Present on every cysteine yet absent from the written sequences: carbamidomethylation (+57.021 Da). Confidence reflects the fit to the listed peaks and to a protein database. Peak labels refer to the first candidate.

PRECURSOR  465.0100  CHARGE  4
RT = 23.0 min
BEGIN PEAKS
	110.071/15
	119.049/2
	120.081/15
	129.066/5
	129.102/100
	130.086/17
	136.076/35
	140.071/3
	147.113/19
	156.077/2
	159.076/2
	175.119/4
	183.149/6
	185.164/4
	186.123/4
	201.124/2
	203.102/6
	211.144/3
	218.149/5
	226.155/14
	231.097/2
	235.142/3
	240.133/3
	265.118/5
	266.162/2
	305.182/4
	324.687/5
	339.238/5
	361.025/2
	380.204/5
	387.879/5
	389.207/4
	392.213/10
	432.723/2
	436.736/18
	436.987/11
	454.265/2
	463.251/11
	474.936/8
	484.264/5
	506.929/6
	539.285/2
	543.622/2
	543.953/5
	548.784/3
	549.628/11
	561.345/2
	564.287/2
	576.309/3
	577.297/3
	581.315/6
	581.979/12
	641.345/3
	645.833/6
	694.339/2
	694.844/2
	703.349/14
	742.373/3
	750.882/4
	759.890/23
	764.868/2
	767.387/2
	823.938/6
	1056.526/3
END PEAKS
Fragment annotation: 129.102 [y(1)-H2O] | 130.086 [y(1)-NH3] | 147.113 [y(1)] | 183.149 [a(2)] | 201.124 [y(2)-NH3] | 211.144 [b(2)] | 218.149 [y(2)] | 305.182 [y(3)] | 324.687 [y(7)^2] | 339.238 [b(3)] | 380.204 [y(8)-H2O^2] | 387.879 [y(11)^3] | 389.207 [y(8)^2] | 392.213 [y(4)] | 436.736 [y(16)^4] | 436.987 [y(16)^4 isotope] | 454.265 [int(PKLD)] | 463.251 [y(5)] | 506.929 [y(14)^3] | 549.628 [y(15)^3] | 581.315 [y(11)^2] | 581.979 [y(16)^3] | 645.833 [y(12)^2] | 694.339 [y(13)-H2O^2] | 694.844 [y(13)-H2O^2 isotope] | 703.349 [y(13)^2] | 750.882 [y(14)-H2O^2] | 759.890 [y(14)^2] | 823.938 [y(15)^2]
Best hit: LPKLDELRDEGKASSAK, 90%
PTMs: none | Chemical formula: C79H137N23O28 | Theoretical neutral mass: 1856.0003 Da | Precursor mass error: +5.7 ppm | Cleavages seen: 13 of 16 | Protein match: Albumin (ALB, P02768) | Protein positions: 203-219 | Species: Homo sapiens | Observed mass: 1856.011 Da

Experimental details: Taxonomy: Homo sapiens. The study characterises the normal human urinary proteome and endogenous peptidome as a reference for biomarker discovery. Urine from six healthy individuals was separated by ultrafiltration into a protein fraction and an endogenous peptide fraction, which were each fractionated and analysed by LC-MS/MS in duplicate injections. Urine ultrafiltration separating proteins (retentate, digested) from endogenous peptides (filtrate); each fractionated into pooled fractions (3-5, 6, 7-9); LC-MS/MS on Q Exactive, duplicate injections. Fragmentation mode: HCD.